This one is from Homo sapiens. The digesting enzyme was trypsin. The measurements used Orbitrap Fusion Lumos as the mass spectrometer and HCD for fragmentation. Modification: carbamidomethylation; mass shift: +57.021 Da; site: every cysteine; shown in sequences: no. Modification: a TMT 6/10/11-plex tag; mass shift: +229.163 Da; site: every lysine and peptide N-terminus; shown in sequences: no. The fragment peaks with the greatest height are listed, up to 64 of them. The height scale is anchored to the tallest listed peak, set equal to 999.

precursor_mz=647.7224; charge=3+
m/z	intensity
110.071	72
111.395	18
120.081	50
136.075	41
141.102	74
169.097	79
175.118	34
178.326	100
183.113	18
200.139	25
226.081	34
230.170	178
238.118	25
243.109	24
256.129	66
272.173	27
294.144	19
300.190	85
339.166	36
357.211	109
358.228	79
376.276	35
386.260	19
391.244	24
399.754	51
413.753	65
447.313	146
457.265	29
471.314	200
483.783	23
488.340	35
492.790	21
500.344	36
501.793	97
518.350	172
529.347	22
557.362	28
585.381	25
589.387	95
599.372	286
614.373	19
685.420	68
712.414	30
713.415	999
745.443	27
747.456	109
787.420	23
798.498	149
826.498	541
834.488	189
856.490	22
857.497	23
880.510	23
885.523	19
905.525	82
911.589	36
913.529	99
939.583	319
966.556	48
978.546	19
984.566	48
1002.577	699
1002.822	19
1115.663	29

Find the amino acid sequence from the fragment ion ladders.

The neutral mass is 1940.145 Da for the 3+ precursor at m/z 647.7224.

Here is the y series, read from the C-terminus and starting from water plus a proton (19.018):
y2 447.313: +428.295 = possibly A + K(+229.16) (order not shown)
y3 518.350: +71.037 = A
y4 589.387: +71.037 = A
y6 747.456: +158.069 = possibly A + S, or G + T (order not shown)
y7 834.488: +87.032 = S
y8 905.525: +71.037 = A
y9 1002.577: +97.052 = P
y10 1115.663: +113.086 = L/I
Intact peptide (MH+) less the final y ion: 825.49 = an unresolved gap

b ladder from the N-terminus, baseline proton = 1.007:
b? 358.228: +357.221 = possibly Q, or A + G, after taking off the terminal +229.16 (order not shown)
b? 471.314: +113.086 = L/I
b? 599.372: +128.058 = Q
b? 713.415: +114.043 = N
b? 826.498: +113.083 = L/I
b? 939.583: +113.085 = L/I

From these steps alone: [357.221 Da]LQNLLPAS[158.069 Da]AA[428.295 Da]. Read L as L or I.

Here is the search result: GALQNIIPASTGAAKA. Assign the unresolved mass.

[TMT6plex]-GA weighs 357.222, for the gap of 357.221.
TG weighs 158.069, for the gap of 158.069.
K[TMT6plex]A weighs 428.295, for the gap of 428.295.
The peptide's calculated mass is 1940.146 Da.

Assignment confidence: 99%
Assignments: 447.313 y2, 518.350 y3, 589.387 y4, 747.456 y6, 834.488 y7, 905.525 y8, 1002.577 y9, 501.793 y9²⁺, 1115.663 y10, 358.228 b2, 471.314 b3, 599.372 b4, 713.415 b5, 826.498 b6, 939.583 b7, 984.566 y9-H2O, 492.790 y9-H2O²⁺, 685.420 a5, 911.589 a7, 141.102 internal PA-CO, 169.097 internal PA, 238.118 internal PAS-H2O, 243.109 internal QN, 256.129 internal PAS, 557.362 internal GAAK, 230.170 intact tag